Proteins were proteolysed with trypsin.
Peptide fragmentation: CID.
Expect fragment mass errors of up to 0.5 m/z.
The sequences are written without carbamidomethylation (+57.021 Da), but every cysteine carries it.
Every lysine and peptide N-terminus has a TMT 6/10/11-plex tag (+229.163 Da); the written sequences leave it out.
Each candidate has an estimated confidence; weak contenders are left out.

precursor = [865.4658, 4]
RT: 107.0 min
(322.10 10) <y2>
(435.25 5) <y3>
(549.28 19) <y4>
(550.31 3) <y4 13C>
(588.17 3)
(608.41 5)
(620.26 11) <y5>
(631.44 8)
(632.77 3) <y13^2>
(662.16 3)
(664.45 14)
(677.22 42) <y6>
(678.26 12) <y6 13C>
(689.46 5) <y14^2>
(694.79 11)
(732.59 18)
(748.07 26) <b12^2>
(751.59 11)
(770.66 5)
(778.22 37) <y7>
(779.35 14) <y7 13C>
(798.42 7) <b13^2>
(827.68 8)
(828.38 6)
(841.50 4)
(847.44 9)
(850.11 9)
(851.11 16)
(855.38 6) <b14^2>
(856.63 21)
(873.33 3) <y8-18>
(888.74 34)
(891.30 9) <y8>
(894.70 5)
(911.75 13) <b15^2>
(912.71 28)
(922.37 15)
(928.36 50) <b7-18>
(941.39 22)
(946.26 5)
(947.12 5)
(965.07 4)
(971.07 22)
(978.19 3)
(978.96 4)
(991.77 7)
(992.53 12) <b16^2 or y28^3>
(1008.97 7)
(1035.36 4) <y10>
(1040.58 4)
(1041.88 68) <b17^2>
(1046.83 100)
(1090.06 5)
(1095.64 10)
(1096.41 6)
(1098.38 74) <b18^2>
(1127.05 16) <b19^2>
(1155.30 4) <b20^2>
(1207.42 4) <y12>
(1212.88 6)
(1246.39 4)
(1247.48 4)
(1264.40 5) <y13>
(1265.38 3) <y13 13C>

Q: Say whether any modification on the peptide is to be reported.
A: No, none.

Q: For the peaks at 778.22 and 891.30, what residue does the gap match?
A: The spacing of 113.08 matches leucine or isoleucine (L/I), whose residue mass is 113.08.

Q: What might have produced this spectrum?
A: LAAAYNLLQHGITNLCVIGGDGSLTGANIFR
Confidence: very high, 99%

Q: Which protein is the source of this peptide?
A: ATP-dependent 6-phosphofructokinase, liver type (Pfkl, P12382), residues 99 to 129.

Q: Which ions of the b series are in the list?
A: b12, b13, b14, b15, b17, b18, b19 and b20.

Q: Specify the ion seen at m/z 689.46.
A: At m/z 689.46: y14^2, corresponding to the last 14 residues (IGGDGSLTGANIFR), charge 2+.

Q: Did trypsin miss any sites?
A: The peptide contains none.